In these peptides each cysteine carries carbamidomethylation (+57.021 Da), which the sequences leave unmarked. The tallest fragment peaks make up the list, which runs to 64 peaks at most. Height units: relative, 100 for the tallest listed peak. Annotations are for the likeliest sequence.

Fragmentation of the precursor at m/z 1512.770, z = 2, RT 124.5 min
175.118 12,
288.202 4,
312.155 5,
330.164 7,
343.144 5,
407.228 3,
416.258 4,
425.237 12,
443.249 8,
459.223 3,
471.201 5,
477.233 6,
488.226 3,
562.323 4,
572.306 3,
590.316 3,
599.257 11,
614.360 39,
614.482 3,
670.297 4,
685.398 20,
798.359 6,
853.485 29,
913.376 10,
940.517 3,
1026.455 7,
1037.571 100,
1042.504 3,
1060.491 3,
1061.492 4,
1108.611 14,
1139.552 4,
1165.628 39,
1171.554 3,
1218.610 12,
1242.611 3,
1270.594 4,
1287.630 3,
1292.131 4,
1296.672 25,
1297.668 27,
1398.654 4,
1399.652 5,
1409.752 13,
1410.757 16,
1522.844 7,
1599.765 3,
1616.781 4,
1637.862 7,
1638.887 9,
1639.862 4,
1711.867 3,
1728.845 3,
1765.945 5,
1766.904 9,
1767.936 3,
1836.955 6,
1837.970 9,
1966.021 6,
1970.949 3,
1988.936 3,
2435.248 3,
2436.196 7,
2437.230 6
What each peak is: y10 at 1037.571 | y5 at 614.360 | y12 at 1165.628 | y8 at 853.485 | y13 isotope at 1297.668 | y13 at 1296.672 | y6 at 685.398 | y14 isotope at 1410.757 | y11 at 1108.611 | y14 at 1409.752 | b4-18 at 425.237 | y1 at 175.118 | int PMNQQ at 599.257 | y18 isotope at 1837.970 | b4 at 443.249 | y16 at 1637.862 | b3 at 330.164 | y15 at 1522.844 | y18 at 1836.955 | b3-18 at 312.155 | int PMNQ at 471.201 | int PMN at 343.144 | a5 at 562.323 | y2 at 288.202 | int PMNQQA at 670.297 | y3 at 416.258 | b9-18 at 1042.504 | b5 at 590.316 | y9 at 940.517 | b15 at 1728.845 | b5-18 at 572.306
Sequences that fit:
  EISLFPMNQQAQDLLMGAPSPAAPTQLR 0.99
Modifications: none
Formula: C132H214N36O41S2
Calculated monoisotopic mass: 3023.5209 Da
Matched intensity: 74%
Stretches of unproven order: E1-S3, P6-Q10, A11-Q12, P21-A22, P24-T25

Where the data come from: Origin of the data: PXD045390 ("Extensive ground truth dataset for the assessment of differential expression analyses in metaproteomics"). Digestion of the proteins employed trypsin. Tandem mass spectra were obtained on Orbitrap Exploris 480 by means of HCD fragmentation.